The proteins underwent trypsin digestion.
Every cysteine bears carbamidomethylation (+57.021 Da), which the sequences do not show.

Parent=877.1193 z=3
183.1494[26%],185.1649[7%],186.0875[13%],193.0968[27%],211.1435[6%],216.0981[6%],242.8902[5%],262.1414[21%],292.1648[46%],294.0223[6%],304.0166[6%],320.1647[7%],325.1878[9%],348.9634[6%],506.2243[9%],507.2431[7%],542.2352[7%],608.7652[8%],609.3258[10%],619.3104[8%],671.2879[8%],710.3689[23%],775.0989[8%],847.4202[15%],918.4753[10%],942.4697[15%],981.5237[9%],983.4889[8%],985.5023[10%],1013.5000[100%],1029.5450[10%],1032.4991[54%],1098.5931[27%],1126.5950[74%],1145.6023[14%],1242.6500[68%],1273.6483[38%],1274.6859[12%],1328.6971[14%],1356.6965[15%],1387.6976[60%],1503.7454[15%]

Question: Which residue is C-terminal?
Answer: Lysine, symbol K.

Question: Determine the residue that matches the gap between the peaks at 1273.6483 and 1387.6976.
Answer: They sit 114.0493 apart, and that matches asparagine (N) (residue mass 114.0429).

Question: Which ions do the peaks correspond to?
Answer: 183.1494 -> int(PI-CO); 185.1649 -> a2; 186.0875 -> int(NA); 211.1435 -> int(PI); 216.0981 -> int(TN); 262.1414 -> y2; 325.1878 -> int(NPI); 609.3258 -> y5; 710.3689 -> y6; 847.4202 -> y7; 918.4753 -> y8; 942.4697 -> b8; 985.5023 -> a9; 1013.5000 -> b9; 1032.4991 -> y9; 1098.5931 -> a10; 1126.5950 -> b10; 1145.6023 -> y10; 1242.6500 -> y11; 1273.6483 -> b11; 1356.6965 -> y12; 1387.6976 -> b12; 1503.7454 -> y13

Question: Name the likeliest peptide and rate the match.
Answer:
  VINRDETNALFNPINAHTYALDK (confidence 99%)

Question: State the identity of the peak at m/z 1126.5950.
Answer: The peak at m/z 1126.5950 comes from b10, that is, the first 10 residues (VINRDETNAL), charge 1+.

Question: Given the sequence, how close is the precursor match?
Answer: Against the calculated m/z of 877.1171, the error is +2.5 ppm.

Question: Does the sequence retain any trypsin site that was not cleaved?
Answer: After R4; 1 in total.

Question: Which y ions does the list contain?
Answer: y2, y5, y6, y7, y8, y9, y10, y11, y12 and y13.